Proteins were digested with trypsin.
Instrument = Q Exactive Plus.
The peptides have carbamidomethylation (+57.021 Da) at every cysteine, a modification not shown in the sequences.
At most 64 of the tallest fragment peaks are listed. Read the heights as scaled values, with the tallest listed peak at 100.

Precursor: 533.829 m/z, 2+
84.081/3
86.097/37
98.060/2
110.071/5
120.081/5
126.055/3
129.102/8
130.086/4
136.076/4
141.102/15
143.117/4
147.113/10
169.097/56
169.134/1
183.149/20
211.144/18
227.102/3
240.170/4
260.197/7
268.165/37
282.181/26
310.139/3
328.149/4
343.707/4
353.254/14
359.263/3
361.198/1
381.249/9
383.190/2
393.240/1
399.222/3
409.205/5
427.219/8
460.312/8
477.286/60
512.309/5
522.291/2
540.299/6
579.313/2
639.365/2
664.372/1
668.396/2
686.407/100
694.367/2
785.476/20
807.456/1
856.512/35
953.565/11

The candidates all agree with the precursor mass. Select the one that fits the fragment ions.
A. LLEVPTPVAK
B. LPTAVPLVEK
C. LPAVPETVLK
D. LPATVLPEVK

Answer C: LPAVPETVLK. Matched b and y ions stand at 3 for A, 5 for B, 15 for C and 8 for D.

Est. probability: 0.99
Assignments: 84.081 -> immonium K-NH3, 86.097 -> immonium L/I, 129.102 -> y1-H2O, 130.086 -> y1-NH3, 141.102 -> int PA-CO, 147.113 -> y1, 169.097 -> int PA, 183.149 -> a2, 211.144 -> b2, 227.102 -> int PE, 260.197 -> y2, 268.165 -> int PAV, 282.181 -> b3, 310.139 -> int PET-H2O, 328.149 -> int PET, 343.707 -> y6++, 353.254 -> a4, 359.263 -> y3, 381.249 -> b4, 393.240 -> y7++, 427.219 -> int VPET, 460.312 -> y4, 477.286 -> y9++, 540.299 -> int PETVL, 668.396 -> y6-H2O, 686.407 -> y6, 785.476 -> y7, 807.456 -> b8, 856.512 -> y8, 953.565 -> y9